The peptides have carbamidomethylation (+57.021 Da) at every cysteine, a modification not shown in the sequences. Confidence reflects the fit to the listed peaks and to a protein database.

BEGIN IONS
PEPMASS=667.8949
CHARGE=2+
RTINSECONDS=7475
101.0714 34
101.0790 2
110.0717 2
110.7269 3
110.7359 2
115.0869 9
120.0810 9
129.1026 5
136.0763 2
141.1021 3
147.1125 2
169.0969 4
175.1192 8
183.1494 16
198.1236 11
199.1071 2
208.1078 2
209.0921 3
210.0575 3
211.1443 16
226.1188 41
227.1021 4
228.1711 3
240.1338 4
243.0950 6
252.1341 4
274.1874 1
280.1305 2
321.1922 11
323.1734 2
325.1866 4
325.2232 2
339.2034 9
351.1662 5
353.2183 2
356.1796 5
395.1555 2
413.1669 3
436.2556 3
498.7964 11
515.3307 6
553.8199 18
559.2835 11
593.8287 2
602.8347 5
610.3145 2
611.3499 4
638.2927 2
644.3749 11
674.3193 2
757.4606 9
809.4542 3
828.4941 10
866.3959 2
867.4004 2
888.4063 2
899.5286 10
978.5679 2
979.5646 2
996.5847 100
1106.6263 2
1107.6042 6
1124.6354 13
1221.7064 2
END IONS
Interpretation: LPQPAAIEQIVR, probability 99%
Elemental formula: C60H103N17O17
Calculated mass: 1333.7718 Da
Precursor error: +2.6 ppm
Intensity explained: 76%
Bond coverage: 10 of 11
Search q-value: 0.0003
Protein: Membrane protein BRI3 (CELE_F11G11.5, P91245)
Organism: Caenorhabditis elegans
Measured neutral mass: 1333.775 Da
Order not fixed by the main ion series: Q9-I10
Peak labels:
101.0714  immonium Q
141.1021  internal PA-CO
169.0969  internal PA
175.1192  y_1
183.1494  a_2
198.1236  internal PQ-CO
211.1443  b_2
226.1188  internal PQ
240.1338  internal PAA
274.1874  y_2
321.1922  b_3-H2O
323.1734  internal PQP
339.2034  b_3
353.2183  internal PAAI
436.2556  b_4
498.7964  y_9^2+
515.3307  y_4
553.8199  y_10-H2O^2+
602.8347  y_11-NH3^2+
611.3499  y_11^2+
644.3749  y_5
757.4606  y_6
828.4941  y_7
899.5286  y_8
978.5679  y_9-H2O
979.5646  y_9-NH3
996.5847  y_9
1106.6263  y_10-H2O
1124.6354  y_10
1221.7064  y_11

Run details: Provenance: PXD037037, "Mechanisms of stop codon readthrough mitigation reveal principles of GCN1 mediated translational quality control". Species listed for the study: Caenorhabditis elegans and Homo sapiens. Proteins were digested with trypsin. Fragmentation: HCD; instrument: Q Exactive HF.